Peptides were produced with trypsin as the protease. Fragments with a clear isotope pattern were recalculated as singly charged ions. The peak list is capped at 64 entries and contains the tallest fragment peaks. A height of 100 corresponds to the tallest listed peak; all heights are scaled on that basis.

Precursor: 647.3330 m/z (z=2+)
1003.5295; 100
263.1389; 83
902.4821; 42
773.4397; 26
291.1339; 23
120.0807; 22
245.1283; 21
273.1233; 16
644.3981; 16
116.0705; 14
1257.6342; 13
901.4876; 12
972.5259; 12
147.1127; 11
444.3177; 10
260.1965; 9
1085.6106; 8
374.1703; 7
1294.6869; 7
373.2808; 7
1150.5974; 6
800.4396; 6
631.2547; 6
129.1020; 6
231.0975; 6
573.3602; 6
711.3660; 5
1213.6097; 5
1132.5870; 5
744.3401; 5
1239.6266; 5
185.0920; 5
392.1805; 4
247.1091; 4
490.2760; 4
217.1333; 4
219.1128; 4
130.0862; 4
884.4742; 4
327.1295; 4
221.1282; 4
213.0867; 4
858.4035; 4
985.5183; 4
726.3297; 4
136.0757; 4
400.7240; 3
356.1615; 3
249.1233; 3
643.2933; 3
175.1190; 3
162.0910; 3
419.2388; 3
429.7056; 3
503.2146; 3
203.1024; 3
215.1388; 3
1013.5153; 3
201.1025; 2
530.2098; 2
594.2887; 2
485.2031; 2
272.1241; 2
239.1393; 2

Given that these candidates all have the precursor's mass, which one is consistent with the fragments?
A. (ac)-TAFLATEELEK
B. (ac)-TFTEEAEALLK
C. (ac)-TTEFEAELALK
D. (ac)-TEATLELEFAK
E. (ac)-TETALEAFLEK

B, namely (ac)-TFTEEAEALLK. Tally of matched b and y ions: 2 for A, 12 for B, 7 for C, 2 for D and 2 for E.

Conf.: 85%
Assignments: y9 = 1003.53 | a2 = 263.14 | y8 = 902.48 | y7 = 773.44 | b2 = 291.13 | imm F = 120.08 | b2-H2O = 273.12 | y6 = 644.40 | a1 = 116.07 | y1 = 147.11 | y4 = 444.32 | y2 = 260.20 | b3-H2O = 374.17 | y3 = 373.28 | y10 = 1150.60 | y1-H2O = 129.10 | internal TE = 231.10 | y5 = 573.36 | y10-H2O = 1132.59 | b3 = 392.18 | y1-NH3 = 130.09 | y8-H2O = 884.47 | internal FT-CO = 221.13 | internal TE-H2O = 213.09 | y9-H2O = 985.52 | internal FT = 249.12 | b4-H2O = 503.21 | internal TE-CO = 203.10 | internal AEA = 272.12